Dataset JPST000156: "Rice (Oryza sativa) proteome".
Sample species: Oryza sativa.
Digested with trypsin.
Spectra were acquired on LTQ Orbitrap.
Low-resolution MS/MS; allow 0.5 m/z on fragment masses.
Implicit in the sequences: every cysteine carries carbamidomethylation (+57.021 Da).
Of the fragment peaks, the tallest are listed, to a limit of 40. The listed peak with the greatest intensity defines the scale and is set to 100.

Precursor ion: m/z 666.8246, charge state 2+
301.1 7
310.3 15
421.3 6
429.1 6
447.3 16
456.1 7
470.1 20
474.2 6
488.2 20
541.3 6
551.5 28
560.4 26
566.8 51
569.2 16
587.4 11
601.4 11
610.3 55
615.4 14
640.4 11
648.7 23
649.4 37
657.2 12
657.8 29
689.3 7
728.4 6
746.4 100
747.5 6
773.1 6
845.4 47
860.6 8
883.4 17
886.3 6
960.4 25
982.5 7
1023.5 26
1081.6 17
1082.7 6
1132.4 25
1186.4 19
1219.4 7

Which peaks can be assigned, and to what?
310.3 -> y2, 447.3 -> y3, 560.4 -> y4, 689.3 -> y5, 746.4 -> y6, 845.4 -> y7, 960.4 -> y8, 1132.4 -> y10, 566.8 -> y10^2+, 1219.4 -> y11, 610.3 -> y11^2+, 488.2 -> b5, 587.4 -> b6, 1023.5 -> b10, 429.1 -> y3-18, 728.4 -> y6-18, 601.4 -> y11-18^2+, 470.1 -> b5-18, 657.8 -> precursor-18^2+, 747.5 -> y6 iso1

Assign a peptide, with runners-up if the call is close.
1) LSGDDVGELHYK 99%